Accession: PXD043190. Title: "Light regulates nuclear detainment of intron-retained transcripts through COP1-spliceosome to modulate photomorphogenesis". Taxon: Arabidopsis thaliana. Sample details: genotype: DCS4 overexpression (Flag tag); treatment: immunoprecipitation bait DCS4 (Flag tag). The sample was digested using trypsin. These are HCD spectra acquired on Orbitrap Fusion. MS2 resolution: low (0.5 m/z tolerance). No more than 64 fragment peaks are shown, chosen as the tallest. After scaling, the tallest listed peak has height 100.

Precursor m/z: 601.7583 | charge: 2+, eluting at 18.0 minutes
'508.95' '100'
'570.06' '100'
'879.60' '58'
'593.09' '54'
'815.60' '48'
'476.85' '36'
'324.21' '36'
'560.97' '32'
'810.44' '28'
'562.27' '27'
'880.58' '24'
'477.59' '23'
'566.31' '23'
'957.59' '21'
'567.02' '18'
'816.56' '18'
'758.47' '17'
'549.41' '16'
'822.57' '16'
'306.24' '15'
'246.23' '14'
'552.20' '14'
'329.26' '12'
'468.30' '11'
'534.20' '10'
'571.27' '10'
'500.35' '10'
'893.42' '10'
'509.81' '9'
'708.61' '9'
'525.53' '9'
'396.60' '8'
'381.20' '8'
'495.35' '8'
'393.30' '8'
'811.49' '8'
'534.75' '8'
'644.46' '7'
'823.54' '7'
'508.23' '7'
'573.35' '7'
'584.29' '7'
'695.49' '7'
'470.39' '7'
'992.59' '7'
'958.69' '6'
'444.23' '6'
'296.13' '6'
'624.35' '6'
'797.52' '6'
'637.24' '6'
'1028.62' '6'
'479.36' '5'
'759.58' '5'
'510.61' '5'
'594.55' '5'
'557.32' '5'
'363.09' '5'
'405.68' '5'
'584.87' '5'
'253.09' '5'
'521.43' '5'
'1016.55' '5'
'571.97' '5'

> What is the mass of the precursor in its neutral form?
Neutral mass = 2 × (m/z − 1.00728) = 1201.502 Da.

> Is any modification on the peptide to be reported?
Affirmative: oxidation on M9.

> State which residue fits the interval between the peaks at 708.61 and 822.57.
They sit 113.96 apart, and that matches asparagine (N) (residue mass 114.04).

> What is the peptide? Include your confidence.
ADHGNAEDM[+15.9949]VK (high)

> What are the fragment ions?
* 508.95 = y9 2+
* 879.60 = y8
* 593.09 = parent-H2O 2+
* 324.21 = b3
* 810.44 = b8
* 880.58 = y8 M+1
* 566.31 = b6
* 957.59 = b9
* 549.41 = b6-NH3
* 822.57 = y7
* 306.24 = b3-H2O
* 246.23 = y2
* 708.61 = y6
* 381.20 = b4
* 495.35 = b5
* 393.30 = y3
* 811.49 = b8 M+1
* 823.54 = y7 M+1
* 508.23 = y4
* 695.49 = b7
* 958.69 = b9 M+1
* 296.13 = a3
* 1028.62 = a10
* 1016.55 = y9

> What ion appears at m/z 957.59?
Peak m/z 957.59 -> b9: the first 9 residues (ADHGNAEDM), charge 1+.